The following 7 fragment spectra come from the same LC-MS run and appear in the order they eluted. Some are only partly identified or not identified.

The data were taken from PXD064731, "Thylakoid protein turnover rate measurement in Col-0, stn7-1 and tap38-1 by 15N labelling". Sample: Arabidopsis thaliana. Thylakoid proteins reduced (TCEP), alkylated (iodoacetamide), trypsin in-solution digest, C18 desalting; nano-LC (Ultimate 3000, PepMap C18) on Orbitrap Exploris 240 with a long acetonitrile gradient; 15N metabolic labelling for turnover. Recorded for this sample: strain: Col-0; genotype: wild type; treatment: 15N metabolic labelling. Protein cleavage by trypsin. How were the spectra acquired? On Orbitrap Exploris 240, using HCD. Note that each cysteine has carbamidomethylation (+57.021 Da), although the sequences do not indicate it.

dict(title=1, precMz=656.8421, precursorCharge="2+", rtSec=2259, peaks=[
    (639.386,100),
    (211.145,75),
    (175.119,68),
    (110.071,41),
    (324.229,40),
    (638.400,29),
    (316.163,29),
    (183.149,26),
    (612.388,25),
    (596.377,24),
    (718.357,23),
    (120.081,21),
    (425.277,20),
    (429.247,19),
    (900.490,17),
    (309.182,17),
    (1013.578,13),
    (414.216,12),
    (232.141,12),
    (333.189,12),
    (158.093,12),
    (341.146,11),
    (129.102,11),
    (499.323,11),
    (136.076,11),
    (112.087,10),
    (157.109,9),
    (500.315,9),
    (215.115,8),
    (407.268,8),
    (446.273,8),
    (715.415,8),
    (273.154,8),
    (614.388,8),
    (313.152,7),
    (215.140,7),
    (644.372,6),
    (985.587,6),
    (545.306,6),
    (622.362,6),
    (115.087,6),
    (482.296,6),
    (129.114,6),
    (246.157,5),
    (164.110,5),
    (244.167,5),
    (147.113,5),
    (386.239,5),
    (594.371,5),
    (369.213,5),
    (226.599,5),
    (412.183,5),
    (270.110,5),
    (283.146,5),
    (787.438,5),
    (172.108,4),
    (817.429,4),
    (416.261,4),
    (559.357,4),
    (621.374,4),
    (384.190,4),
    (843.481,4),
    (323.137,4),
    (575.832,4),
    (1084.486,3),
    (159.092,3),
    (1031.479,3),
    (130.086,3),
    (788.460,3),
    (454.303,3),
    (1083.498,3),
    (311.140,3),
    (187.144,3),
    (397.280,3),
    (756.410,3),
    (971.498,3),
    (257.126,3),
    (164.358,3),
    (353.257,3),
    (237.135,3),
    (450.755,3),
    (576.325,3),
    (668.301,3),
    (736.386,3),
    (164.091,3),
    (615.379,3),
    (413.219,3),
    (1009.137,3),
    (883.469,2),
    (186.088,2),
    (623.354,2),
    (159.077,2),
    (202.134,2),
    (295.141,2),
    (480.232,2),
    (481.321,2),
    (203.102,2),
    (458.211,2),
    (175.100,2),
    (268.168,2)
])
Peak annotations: none
What it could be: unidentified
Neutral mass: 1311.670 Da

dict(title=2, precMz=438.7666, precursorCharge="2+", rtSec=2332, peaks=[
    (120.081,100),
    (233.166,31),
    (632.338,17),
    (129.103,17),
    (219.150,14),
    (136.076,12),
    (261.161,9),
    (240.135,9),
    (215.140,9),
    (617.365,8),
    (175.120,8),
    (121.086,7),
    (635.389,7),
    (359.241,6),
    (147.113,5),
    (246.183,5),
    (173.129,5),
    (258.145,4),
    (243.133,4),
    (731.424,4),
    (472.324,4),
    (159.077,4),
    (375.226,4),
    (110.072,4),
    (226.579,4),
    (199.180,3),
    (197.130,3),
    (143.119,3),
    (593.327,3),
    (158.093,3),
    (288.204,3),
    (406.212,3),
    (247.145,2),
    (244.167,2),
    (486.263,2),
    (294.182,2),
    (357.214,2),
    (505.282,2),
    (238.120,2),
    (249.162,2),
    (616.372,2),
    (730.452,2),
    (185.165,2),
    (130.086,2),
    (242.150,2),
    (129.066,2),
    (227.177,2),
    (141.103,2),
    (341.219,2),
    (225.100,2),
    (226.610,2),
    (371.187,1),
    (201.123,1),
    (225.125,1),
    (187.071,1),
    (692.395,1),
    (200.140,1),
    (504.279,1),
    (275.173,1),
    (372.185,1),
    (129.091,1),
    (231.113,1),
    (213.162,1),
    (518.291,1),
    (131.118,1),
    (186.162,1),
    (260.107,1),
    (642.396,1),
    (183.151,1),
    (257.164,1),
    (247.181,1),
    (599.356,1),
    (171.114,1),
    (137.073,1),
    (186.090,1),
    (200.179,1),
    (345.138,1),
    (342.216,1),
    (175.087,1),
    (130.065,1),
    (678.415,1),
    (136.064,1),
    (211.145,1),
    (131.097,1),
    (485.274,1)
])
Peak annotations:
m/z 175.120: y1 +R
m/z 288.204: y2 +L
m/z 359.241: y3 +A
m/z 472.324: y4 +I
m/z 635.389: y5 +Y
m/z 242.150: b2 +QI
m/z 158.093: y1-NH3
m/z 342.216: y3-NH3
m/z 225.125: b2-NH3
m/z 136.076: Y immonium
What it could be:
1) QIYIALR | 0.85
Precursor mass error: -4.8 ppm | Share of listed intensity explained: 12% | Backbone bonds with an ion: 5 of 6 | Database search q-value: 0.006 | Neutral mass: 875.519 Da

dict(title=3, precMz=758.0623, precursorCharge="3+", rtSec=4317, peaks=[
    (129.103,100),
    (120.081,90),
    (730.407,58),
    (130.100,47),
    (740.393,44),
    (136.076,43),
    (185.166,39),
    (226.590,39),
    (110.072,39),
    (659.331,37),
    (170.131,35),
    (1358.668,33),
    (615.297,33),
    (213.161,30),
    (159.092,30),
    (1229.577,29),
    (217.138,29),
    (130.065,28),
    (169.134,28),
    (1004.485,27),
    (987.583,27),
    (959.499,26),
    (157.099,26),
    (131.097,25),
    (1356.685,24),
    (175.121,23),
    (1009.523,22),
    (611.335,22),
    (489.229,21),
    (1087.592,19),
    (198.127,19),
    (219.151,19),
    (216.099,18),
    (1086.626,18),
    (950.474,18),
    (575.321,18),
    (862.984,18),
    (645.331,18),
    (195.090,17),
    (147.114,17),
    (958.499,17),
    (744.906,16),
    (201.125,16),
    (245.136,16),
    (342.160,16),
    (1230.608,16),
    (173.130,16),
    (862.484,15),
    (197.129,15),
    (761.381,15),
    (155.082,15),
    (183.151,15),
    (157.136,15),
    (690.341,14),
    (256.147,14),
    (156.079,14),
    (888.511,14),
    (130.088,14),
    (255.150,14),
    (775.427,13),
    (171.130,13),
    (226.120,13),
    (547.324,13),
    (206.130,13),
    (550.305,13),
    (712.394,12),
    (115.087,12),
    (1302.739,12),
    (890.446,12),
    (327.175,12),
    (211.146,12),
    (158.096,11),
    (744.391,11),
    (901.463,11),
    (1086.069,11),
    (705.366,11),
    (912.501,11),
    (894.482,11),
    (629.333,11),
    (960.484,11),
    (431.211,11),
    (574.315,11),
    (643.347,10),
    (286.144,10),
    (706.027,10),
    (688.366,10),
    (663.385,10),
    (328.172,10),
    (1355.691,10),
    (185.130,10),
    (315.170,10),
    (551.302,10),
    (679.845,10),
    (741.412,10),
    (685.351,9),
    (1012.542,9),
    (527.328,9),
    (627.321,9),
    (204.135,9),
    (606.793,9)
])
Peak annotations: none
What it could be: none found
Neutral mass: 2271.165 Da

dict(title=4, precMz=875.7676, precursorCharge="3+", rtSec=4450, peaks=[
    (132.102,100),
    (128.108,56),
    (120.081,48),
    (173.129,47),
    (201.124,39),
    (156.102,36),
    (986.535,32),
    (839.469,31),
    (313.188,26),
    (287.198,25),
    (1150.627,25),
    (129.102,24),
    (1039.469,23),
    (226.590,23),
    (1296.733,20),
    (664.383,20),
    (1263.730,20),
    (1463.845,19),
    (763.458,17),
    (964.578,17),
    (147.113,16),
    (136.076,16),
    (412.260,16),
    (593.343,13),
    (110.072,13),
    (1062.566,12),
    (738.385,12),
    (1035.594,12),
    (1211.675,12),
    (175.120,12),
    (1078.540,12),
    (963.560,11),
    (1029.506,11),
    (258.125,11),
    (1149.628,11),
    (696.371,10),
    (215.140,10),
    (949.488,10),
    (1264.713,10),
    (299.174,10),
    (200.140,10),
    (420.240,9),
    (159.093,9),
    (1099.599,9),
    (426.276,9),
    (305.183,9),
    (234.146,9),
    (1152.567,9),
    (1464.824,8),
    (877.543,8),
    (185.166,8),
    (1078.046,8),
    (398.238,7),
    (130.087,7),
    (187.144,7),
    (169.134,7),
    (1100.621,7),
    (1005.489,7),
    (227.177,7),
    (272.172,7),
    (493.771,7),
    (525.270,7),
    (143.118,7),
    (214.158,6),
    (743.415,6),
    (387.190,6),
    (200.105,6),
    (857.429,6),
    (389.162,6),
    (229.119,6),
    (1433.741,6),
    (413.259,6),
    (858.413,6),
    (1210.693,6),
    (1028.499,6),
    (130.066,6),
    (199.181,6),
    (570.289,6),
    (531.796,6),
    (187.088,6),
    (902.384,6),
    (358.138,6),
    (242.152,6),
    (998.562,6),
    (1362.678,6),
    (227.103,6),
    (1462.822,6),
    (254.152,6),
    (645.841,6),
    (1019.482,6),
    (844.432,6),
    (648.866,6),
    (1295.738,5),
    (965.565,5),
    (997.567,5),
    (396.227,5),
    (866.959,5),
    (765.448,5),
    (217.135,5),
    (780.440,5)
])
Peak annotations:
m/z 147.113: y1 +K
m/z 234.146: y2 +S
m/z 305.183: y3 +A
m/z 696.371: y6 +PFF
m/z 1433.741: y13
m/z 1028.499: y18^2
m/z 1078.046: y19^2 +V
m/z 358.138: b4
m/z 570.289: b6 +IV
m/z 129.102: y1-H2O
m/z 130.087: y1-NH3
m/z 396.227: y7-H2O^2
m/z 1019.482: y18-H2O^2
m/z 110.072: H immonium
m/z 120.081: F immonium
m/z 136.076: Y immonium
m/z 1078.540: y19^2+i
What it could be:
1) GDANIVECAYVASHVTELPFFASK | 0.75
Neutral mass: 2624.281 Da

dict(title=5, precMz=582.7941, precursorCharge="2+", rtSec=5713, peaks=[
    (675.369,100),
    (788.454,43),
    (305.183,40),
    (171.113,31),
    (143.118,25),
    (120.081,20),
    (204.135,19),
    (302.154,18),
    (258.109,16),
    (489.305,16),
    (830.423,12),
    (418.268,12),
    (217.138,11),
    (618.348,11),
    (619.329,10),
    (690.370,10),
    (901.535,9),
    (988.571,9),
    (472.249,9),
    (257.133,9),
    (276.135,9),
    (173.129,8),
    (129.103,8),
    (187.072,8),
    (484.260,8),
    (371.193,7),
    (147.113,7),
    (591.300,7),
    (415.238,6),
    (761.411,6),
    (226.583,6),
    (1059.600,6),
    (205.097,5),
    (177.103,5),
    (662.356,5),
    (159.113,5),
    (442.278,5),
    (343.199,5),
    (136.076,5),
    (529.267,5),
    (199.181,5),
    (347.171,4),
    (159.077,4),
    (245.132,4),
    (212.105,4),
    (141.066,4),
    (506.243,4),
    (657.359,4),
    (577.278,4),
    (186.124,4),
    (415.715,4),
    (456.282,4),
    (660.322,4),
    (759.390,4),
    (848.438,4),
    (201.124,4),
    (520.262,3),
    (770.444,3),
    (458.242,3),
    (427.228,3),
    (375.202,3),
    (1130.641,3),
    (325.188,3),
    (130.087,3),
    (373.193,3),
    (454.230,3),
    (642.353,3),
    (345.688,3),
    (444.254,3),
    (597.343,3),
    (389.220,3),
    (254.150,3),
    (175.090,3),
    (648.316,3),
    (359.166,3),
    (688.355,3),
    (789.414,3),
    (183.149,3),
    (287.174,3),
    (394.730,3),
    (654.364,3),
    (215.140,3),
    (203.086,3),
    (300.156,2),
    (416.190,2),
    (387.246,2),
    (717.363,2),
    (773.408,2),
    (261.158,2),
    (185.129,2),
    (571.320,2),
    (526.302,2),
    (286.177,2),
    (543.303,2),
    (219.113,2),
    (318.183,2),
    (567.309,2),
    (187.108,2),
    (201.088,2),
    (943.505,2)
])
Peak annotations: none
What it could be: no peptide assigned
Neutral mass: 1163.574 Da
Seems to contain ions of: VAMIGFAASLLGEALTGK (3+), giving y1 147.113, b2 171.113, y2 204.135, b3 302.154, y3 305.183, b4 415.238, y4 418.268, y5 489.305, y6 618.348, b6 619.329, y7 675.369, y8 788.454, b9 848.438, y9 901.535, y10 988.571, y11 1059.600, y12 1130.641

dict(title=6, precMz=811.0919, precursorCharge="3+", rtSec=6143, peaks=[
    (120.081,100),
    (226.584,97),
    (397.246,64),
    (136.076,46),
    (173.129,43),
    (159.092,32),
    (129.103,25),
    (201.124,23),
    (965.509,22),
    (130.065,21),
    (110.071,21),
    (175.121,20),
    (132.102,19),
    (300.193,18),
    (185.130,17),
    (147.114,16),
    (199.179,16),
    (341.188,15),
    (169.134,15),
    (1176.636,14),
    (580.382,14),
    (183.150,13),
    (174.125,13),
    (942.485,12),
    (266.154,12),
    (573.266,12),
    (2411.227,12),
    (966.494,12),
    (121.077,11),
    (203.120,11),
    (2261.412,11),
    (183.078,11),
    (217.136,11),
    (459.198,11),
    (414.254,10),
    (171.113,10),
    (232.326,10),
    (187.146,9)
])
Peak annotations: none
What it could be: unknown
Neutral mass: 2430.254 Da

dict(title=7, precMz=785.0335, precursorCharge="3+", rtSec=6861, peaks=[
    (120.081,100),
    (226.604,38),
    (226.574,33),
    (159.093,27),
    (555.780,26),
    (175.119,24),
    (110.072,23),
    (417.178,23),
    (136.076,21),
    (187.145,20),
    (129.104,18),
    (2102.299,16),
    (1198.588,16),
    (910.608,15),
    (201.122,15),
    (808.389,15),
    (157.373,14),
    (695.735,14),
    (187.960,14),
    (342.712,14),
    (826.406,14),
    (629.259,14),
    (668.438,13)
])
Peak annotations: none
What it could be: no confident match
Neutral mass: 2352.079 Da